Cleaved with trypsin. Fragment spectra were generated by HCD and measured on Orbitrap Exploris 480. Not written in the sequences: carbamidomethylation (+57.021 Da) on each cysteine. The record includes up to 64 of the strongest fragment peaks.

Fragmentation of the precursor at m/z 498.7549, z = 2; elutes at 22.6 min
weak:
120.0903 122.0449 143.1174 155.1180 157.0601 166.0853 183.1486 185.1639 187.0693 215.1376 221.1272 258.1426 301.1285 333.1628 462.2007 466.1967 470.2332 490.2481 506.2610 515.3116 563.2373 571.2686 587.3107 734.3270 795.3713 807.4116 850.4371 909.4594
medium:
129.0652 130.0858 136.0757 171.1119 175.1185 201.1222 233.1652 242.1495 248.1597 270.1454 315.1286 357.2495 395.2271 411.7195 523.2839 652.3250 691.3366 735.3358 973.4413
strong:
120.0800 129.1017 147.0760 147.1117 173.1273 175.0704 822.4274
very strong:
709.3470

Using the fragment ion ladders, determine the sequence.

The precursor has m/z 498.7549 and charge 2+, which gives a neutral mass of 995.495 Da.

y series read C-terminus first; origin at water plus a proton (19.018):
y1 147.1117: +128.0939 = K
y2 248.1597: +101.0480 = T
y3 395.2271: +147.0674 = F
y4 523.2839: +128.0568 = Q
y5 652.3250: +129.0411 = E
y6 709.3470: +57.0220 = G
y7 822.4274: +113.0804 = L/I
y8 909.4594: +87.0320 = S
Delta (MH+ - last y): 87.04 = S

The matching sequence is SSLGEQFTK, which has a calculated mass of 995.492 Da. The masses do not tell L from I, so that choice is not read from the ladders.

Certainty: 99%
Explained peaks:
y1 147.11
y2 248.16
y3 395.23
y4 523.28
y5 652.33
y6 709.35
y7 822.43
y7²⁺ 411.72
y8 909.46
b2 175.07
y1-H2O 129.10
y1-NH3 130.09
y4-NH3 506.26
y6-H2O 691.34
b2-H2O 157.06
b3-H2O 270.15
a2 147.08
internal-LG-CO 143.12
internal-LG 171.11
internal-SL-CO 173.13
internal-GE 187.07
internal-SL 201.12
internal-SLG 258.14
internal-GEQ 315.13
imm F 120.08